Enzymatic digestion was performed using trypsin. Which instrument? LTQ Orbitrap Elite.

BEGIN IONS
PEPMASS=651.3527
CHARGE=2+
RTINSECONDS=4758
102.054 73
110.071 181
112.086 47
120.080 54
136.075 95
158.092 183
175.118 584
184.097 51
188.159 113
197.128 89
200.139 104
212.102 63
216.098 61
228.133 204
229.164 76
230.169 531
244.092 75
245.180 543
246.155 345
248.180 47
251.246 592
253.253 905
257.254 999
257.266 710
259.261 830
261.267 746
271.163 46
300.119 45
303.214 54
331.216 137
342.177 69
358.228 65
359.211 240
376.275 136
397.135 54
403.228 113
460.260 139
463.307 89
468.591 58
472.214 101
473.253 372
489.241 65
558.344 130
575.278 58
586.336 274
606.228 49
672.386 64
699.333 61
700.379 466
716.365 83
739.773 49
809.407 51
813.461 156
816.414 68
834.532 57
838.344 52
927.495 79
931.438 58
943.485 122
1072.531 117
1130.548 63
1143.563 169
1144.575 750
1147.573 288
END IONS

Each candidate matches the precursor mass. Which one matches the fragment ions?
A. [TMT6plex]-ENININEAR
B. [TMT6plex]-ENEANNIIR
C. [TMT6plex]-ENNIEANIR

[TMT6plex]-ENININEAR, listed as A.

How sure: 99%
Fragment assignments:
102.054,immonium E
112.086,immonium R-NH3
158.092,y1-NH3
175.118,y1
230.169,cleaved tag
246.155,y2
331.216,a1
342.177,int NIN
359.211,b1
472.214,y4-NH3
473.253,b2
489.241,y4
558.344,a3
586.336,b3
672.386,a4
699.333,y6-NH3
700.379,b4
716.365,y6
813.461,b5
943.485,y8